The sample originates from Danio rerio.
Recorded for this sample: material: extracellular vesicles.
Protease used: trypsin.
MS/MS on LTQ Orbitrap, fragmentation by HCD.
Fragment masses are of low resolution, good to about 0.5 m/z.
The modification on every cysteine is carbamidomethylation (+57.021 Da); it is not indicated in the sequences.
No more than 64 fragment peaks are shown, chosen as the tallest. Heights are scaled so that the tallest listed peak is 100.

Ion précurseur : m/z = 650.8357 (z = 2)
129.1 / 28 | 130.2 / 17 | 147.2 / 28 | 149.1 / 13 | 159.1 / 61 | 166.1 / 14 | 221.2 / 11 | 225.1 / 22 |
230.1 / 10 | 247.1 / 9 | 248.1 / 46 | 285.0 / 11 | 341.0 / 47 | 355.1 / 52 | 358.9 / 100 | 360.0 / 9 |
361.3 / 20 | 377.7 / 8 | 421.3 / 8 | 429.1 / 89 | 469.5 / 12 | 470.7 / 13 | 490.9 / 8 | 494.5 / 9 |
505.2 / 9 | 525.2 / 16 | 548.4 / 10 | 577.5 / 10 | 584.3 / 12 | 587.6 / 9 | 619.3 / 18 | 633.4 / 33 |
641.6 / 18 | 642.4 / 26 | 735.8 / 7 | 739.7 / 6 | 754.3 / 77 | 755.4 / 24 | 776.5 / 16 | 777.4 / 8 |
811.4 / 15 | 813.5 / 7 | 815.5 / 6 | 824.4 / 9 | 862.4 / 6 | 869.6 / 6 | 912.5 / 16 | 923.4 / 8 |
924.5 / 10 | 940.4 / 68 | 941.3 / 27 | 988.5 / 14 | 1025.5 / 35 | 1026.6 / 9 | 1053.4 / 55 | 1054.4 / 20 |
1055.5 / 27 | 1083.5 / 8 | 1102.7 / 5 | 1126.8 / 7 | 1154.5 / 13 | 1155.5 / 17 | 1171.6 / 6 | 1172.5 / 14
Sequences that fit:
1. (ac)-RNPDTQWITK	70%
2. none of these	30%
Observed mass: 1299.657 Da
Identified fragments:
y1: 147.2
y2: 248.1
y3: 361.3
y6: 776.5
y8: 988.5
y9: 1102.7
b4: 525.2
b6: 754.3
b6++: 377.7
b7: 940.4
b7++: 470.7
b8: 1053.4
b9: 1154.5
y1-H2O: 129.1
y2-H2O: 230.1
b7-NH3: 923.4
a2: 285.0
imm. W: 159.1
b6 iso1: 755.4
y6 iso1: 777.4
b7 iso1: 941.3
b8 iso1: 1054.4